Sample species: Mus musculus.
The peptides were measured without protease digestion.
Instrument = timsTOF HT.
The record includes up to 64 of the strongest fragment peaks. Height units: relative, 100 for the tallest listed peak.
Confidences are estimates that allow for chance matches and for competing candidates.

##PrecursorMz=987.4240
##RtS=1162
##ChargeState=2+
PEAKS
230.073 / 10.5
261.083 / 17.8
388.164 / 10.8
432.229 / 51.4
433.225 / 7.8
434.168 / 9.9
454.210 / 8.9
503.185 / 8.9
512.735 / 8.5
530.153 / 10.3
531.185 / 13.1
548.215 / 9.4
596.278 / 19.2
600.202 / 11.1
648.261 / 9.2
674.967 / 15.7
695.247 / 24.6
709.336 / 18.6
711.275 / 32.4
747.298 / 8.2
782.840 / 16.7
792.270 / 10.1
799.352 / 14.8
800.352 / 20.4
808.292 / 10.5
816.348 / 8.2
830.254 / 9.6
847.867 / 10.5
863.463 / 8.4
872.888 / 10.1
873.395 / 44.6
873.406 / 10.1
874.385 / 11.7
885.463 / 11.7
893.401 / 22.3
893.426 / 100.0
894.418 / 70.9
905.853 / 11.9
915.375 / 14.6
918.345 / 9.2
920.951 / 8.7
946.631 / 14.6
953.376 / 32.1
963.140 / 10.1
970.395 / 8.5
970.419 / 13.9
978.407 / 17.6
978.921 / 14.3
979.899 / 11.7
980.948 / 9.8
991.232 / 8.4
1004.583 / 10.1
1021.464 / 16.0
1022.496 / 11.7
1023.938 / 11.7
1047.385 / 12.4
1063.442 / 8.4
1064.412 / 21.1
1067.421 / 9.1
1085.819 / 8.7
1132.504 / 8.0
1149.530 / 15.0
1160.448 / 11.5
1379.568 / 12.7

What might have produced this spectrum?
NDFGNYNQQPSNYGPMK (very strong, 99%)

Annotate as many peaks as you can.
b2: 230.07
y4: 432.23
b4: 434.17
b5-NH3: 531.19
b5: 548.22
y6: 709.34
b6: 711.28
y14^2: 799.35
b7-NH3: 808.29
y15^2: 872.89
y8: 893.43
b8: 953.38
prec-H2O^2: 978.41
prec-NH3^2: 978.92
y9: 1021.46
b9-H2O: 1063.44
b9-NH3: 1064.41
y10-NH3: 1132.50
y10: 1149.53
b12: 1379.57

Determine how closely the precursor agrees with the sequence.
Taking 987.4260 as the calculated m/z, the error equals -2.0 ppm.

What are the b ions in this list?
b2, b4, b5, b6, b8 and b12.

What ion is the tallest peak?
m/z 893.426: y8, the last 8 residues (PSNYGPMK), charge 1+.